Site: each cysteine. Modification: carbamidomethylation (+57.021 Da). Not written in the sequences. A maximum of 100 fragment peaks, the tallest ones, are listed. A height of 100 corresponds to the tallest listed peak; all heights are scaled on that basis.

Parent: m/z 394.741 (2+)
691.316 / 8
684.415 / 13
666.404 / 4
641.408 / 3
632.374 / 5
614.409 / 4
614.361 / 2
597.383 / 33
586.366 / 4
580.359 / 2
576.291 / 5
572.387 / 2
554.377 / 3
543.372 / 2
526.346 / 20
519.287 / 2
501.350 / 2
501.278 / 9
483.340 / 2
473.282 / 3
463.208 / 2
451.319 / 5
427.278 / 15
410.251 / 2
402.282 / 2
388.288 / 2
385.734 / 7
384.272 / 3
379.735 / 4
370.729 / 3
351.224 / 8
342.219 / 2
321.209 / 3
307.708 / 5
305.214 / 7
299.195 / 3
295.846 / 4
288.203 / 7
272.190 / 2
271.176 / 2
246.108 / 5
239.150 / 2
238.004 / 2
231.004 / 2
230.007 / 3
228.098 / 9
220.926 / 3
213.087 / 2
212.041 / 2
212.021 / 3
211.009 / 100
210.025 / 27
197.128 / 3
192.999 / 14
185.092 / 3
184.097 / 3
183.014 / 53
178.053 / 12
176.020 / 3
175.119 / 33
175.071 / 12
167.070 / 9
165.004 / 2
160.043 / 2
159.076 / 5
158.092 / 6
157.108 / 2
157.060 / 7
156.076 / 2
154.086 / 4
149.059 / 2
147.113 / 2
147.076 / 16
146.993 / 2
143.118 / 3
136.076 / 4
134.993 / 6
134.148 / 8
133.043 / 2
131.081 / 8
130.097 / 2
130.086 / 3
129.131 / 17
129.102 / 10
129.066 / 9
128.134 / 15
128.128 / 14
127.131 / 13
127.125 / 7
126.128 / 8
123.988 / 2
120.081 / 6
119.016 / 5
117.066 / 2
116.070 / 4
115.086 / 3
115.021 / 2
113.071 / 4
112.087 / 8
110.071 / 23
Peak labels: y1 = 175.119 | y2 = 288.203 | y4 = 543.372 | y4^2 = 272.190 | y5 = 614.409 | y5^2 = 307.708 | y6^2 = 351.224 | b2 = 175.071 | b3 = 246.108 | b5 = 501.278 | b6 = 614.361 | y1-H2O = 157.108 | y1-NH3 = 158.092 | y2-NH3 = 271.176 | y3-NH3 = 427.278 | y4-NH3 = 526.346 | y5-NH3 = 597.383 | y5-NH3^2 = 299.195 | y6-NH3 = 684.415 | y6-H2O^2 = 342.219 | b2-H2O = 157.060 | b3-H2O = 228.098 | a2 = 147.076 | a5 = 473.282 | a6 = 586.366 | p-H2O^2 = 385.734 | imm(R-NH3) = 112.087
Ranked matches:
1. SSAVRLR	0.95
PTMs: none
Calculated mass: 787.4664 Da
Intensity explained: 31%
Bonds covered: 5 of 6
Protein: Vimentin (Vim, P20152)
Location: 65-71
Organism: Mus musculus
Observed mass: 787.467 Da
Residues the ladder does not order: V4-R5

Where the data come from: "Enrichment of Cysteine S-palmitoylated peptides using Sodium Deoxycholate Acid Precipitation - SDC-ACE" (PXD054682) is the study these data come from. Species listed for the study: Acyrthosiphon pisum and Mus musculus. Recorded for this sample: material: tissue membrane protein fraction (pooled TMT mix of six tissues); tmt channels: kidney, heart, brain, liver, brown adipose tissue, white adipose tissue (2 replicates each), tissue mixture; extract: SDC-ACE enriched de-palmitoylated peptides; method: TMTpro labelling, high pH RP fractionation, Orbitrap Exploris 480, HCD; fraction: high pH fraction 03. Proteins were cut into peptides with trypsin. The experiment used HCD for fragmentation.